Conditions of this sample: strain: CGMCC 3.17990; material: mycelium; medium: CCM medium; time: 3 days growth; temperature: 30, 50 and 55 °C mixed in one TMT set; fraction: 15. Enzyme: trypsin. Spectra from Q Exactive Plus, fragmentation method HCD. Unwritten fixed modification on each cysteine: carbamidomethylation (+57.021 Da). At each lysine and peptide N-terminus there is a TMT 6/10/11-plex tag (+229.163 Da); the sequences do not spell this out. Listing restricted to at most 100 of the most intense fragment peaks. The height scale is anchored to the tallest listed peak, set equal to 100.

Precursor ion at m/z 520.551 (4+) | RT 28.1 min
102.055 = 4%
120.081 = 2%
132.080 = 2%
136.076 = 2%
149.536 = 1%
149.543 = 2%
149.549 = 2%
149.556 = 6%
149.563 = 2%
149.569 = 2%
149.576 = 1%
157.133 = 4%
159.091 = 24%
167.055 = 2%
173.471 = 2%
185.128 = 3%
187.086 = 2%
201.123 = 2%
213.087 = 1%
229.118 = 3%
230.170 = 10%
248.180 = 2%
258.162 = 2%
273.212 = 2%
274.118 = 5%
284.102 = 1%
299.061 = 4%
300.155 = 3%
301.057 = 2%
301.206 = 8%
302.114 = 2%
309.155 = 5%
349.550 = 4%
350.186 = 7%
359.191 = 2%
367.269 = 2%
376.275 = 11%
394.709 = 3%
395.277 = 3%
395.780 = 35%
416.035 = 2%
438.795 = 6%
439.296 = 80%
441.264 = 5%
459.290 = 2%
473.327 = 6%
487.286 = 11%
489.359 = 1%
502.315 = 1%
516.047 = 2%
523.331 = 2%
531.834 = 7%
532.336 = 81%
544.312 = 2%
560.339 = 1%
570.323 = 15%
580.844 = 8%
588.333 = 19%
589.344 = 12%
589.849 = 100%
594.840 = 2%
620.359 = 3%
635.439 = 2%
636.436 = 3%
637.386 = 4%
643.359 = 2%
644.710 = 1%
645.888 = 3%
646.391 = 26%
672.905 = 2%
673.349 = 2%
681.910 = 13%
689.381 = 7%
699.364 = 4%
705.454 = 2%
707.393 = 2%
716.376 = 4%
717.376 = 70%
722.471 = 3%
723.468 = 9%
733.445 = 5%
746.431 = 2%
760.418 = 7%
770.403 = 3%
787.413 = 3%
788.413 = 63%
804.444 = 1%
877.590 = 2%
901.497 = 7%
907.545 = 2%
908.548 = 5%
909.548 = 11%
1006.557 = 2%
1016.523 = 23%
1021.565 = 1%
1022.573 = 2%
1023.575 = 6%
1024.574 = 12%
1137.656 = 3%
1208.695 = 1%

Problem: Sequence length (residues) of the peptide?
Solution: Its length is 12 residues.

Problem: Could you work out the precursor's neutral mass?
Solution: The neutral mass is 2078.175 Da, from (m/z − 1.00728) × 4.

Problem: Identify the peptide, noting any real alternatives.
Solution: AWTEALDWSGKK
How sure: confident
Other possibilities: -

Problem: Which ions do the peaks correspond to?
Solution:
m/z 589.849: y6++
m/z 532.336: y5++
m/z 439.296: y4++
m/z 717.376: b4
m/z 788.413: b5
m/z 395.780: y3++
m/z 646.391: y7++
m/z 159.091: imm. W
m/z 1016.523: b7
m/z 588.333: b3
m/z 570.323: b3-H2O
m/z 681.910: y8++
m/z 487.286: b2
m/z 376.275: y1
m/z 230.170: cleaved tag
m/z 301.206: b1
m/z 580.844: y6-H2O++
m/z 689.381: a4
m/z 760.418: a5
m/z 901.497: b6
m/z 274.118: internal-WS
m/z 102.055: imm. E
m/z 637.386: y7-H2O++
m/z 699.364: b4-H2O
m/z 157.133: internal-AL-CO
m/z 185.128: internal-AL
m/z 300.155: internal-ALD
m/z 229.118: internal-LD
m/z 770.403: b5-H2O
m/z 459.290: a2
m/z 367.269: y2++
m/z 746.431: y9++
m/z 516.047: precursor-H2O++++
m/z 302.114: internal-DW
m/z 672.905: y8-H2O++
m/z 273.212: a1
m/z 523.331: y5-H2O++
m/z 201.123: internal-LD-CO
m/z 877.590: y4
m/z 560.339: a3
m/z 502.315: internal-SGK

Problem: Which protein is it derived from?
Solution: Carboxypeptidase (CTHT_0026440, G0S6J5, Chaetomium thermophilum), residues 480 to 491.

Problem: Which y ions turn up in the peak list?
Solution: y1, y2, y3, y4, y5, y6, y7, y8 and y9.